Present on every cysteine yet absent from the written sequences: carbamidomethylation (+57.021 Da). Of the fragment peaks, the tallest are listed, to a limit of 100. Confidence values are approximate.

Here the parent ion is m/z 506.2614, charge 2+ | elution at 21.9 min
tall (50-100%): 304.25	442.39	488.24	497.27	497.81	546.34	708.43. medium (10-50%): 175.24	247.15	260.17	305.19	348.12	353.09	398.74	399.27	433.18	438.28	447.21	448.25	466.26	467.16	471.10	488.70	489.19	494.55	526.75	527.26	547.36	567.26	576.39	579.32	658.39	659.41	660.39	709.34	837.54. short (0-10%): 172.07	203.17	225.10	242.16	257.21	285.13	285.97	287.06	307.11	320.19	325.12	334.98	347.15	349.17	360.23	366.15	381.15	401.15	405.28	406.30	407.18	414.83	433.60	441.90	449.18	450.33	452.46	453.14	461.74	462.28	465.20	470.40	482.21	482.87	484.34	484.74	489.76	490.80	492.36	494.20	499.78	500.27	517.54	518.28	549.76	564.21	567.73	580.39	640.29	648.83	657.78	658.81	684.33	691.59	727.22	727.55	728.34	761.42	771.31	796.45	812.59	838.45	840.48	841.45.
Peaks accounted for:
175.24,y1 +R
304.25,y2 +E
433.18,y3 +E
546.34,y4 +L
659.41,y5 +L
796.45,y6 +H
398.74,y6 2+
442.39,y7 2+ +S
353.09,b4
466.26,b5 +L
579.32,b6 +L
708.43,b7 +E
837.54,b8 +E
438.28,a5
497.27,precursor-H2O 2+
467.16,b5 M+1
547.36,y4 M+1
580.39,b6 M+1
660.39,y5 M+1
709.34,b7 M+1
838.45,b8 M+1
ID: AGSHLLEER (almost certain, 99%)
PTMs: none
Molecular formula: C42H70N14O15
Mass error: -6.2 ppm
Cleavages seen: 7 of 8
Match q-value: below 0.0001
Organism: Prymnesium parvum
Precursor neutral mass: 1010.508 Da

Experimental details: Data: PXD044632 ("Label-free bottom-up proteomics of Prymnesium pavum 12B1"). Sample source (organism): Prymnesium parvum. Sample details: strain: 12B1; material: lyophilized cell pellet; extract: tryptic peptides (urea/SDS lysate). Cleavage enzyme: trypsin. MS/MS on Orbitrap Fusion, fragmentation by CID. Expect fragment mass errors of up to 0.5 m/z.